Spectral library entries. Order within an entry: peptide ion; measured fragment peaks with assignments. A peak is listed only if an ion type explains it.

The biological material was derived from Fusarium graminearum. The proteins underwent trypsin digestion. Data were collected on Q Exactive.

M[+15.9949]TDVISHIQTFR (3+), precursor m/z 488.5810
101.072 8 Q immonium
110.072 69 H immonium
120.081 17 F immonium
175.119 30 y1
187.108 29 DV-CO internal
197.104 9 SH-CO internal
199.072 18 TD-H2O internal
201.124 8 IS internal
215.103 14 DV internal
217.083 10 TD internal
221.096 13 a2
225.099 41 SH internal
249.091 15 b2
298.141 11 TDV-H2O internal
316.151 9 TDV internal
320.173 13 ISH-H2O internal
322.188 11 y2
338.183 22 ISH internal
401.223 58 y6^2+
423.236 23 y3
435.732 10 y7-H2O^2+
436.231 14 y7-NH3^2+
444.739 79 y7^2+
501.282 60 y8^2+
533.287 9 y4-H2O
534.268 16 y4-NH3
550.818 19 y9^2+
551.295 91 y4
608.330 26 y10^2+
664.380 100 y5
801.440 42 y6
870.458 10 y7-H2O
888.471 100 y7
1001.553 22 y8
Posterior probability: 99%